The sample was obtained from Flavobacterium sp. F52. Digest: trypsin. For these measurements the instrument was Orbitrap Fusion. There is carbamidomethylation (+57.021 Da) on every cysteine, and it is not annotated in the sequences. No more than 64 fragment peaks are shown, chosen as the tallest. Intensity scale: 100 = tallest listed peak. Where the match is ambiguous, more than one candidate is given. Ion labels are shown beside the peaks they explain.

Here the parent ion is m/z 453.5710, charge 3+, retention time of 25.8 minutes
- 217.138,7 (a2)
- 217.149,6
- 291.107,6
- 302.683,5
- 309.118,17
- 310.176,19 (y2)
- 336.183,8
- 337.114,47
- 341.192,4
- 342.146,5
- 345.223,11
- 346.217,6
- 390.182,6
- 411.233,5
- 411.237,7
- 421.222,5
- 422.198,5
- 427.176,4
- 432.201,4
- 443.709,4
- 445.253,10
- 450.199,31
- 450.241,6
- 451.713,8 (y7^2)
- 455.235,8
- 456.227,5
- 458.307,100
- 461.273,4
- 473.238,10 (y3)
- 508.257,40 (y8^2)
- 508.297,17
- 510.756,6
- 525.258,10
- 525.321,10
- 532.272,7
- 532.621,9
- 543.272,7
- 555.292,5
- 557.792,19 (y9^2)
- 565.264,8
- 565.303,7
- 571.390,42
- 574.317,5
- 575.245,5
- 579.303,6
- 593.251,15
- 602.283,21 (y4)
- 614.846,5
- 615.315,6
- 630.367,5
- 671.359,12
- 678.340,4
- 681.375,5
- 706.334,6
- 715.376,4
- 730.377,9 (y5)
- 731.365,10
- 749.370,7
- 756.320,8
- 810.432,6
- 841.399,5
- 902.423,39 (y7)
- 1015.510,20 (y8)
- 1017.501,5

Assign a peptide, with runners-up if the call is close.
MIVLGDKEYYK - high

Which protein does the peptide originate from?
Xylose isomerase (xylA, A0A444VT62, Flavobacterium anhuiense), residues 1 to 11.

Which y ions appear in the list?
y2, y3, y4, y5, y7, y8 and y9.